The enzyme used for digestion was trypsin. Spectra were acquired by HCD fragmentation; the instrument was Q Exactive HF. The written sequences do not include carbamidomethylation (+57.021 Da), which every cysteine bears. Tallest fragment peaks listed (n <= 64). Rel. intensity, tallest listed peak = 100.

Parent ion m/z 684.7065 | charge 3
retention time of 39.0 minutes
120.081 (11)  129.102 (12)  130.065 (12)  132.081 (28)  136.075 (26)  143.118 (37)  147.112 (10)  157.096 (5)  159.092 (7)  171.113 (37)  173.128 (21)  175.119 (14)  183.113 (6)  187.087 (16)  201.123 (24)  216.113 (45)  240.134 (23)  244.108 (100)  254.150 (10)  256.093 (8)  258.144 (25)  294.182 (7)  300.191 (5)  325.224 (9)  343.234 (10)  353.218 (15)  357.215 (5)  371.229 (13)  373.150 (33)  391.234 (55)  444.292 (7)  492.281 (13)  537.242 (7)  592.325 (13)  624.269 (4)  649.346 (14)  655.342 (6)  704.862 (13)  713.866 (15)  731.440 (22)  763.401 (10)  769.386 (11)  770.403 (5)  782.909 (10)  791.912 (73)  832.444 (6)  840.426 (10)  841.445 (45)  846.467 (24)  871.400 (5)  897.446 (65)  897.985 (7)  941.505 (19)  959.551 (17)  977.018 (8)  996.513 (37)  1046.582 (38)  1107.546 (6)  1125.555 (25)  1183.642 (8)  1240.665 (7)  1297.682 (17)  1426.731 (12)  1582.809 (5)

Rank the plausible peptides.
* VASLVGVEGGHSIDSSLGVLR, firm

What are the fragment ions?
129.102 [int VG-CO], 143.118 [a(2)], 157.096 [int VG], 171.113 [b(2)], 173.128 [int SL-CO], 175.119 [y(1)], 183.113 [int SL-H2O], 201.123 [int SL], 240.134 [b(3)-H2O], 258.144 [b(3)], 300.191 [int SLV], 343.234 [a(4)], 353.218 [b(4)-H2O], 357.215 [y(7)-H2O 2+], 371.229 [b(4)], 444.292 [y(4)], 592.325 [y(11) 2+], 649.346 [y(13) 2+], 704.862 [b(15) 2+], 713.866 [y(14) 2+], 731.440 [y(7)], 763.401 [y(15) 2+], 782.909 [y(16)-H2O 2+], 791.912 [y(16) 2+], 832.444 [y(17)-H2O 2+], 841.445 [y(17) 2+], 846.467 [y(8)], 897.985 [y(18) 2+], 941.505 [y(19) 2+], 959.551 [y(9)], 977.018 [y(20) 2+], 1046.582 [y(10)], 1183.642 [y(11)], 1240.665 [y(12)], 1297.682 [y(13)], 1426.731 [y(14)], 1582.809 [y(16)]

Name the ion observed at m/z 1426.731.
The peak at m/z 1426.731 belongs to y(14), i.e. the last 14 residues (EGGHSIDSSLGVLR), charge 1+.

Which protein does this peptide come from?
Dipeptidase 1 (DPEP1, P22412), residues 134 to 154; the same sequence is also encoded elsewhere (other genes: 11).

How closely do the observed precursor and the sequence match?
We calculate m/z 684.7076, so the error is -1.7 ppm.